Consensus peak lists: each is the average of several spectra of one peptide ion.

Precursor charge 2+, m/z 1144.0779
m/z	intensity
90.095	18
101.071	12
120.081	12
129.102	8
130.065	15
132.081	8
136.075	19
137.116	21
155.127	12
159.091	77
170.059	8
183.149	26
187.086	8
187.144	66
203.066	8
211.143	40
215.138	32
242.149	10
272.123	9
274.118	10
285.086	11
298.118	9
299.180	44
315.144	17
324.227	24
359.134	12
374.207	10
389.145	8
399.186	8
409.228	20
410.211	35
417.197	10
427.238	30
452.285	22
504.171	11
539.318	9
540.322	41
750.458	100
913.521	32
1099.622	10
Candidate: TLSDWDGVWQSVYPLLQSGK(+8) - 90%
Formula: C99[13C]6H155N23[15N]2O32 | Monoisotopic mass: 2286.1412 Da | Bonds covered: 9 of 19 | Protein: Metal-binding protein ZinT (zinT, P76344) | Position in protein: 54-73 | Order not shown by the fragments: T1-L2, S3-D4, W5-Q10, S11-V12, P14-L15, S18-G19
Assigned peaks: 155.127: y1, 299.180: y3, 427.238: y4, 540.322: y5, 750.458: y7, 913.521: y8, 1099.622: y10, 215.138: b2, 417.197: b4, 137.116: y1-H2O, 409.228: y4-H2O, 410.211: y4-NH3, 399.186: b4-H2O, 187.144: a2, 183.149: int PL-CO, 203.066: int SD, 211.143: int PL, 242.149: int LQ, 272.123: int DGV, 315.144: int WQ, 324.227: int PLL, 359.134: int WDG, 374.207: int YPL, 389.145: int SDW, 452.285: int PLLQ, 504.171: int SDWD, 539.318: int PLLQS, 101.071: immonium Q, 136.075: immonium Y, 159.091: immonium W

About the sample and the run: The sample derives from Escherichia coli. Fragmentation by HCD.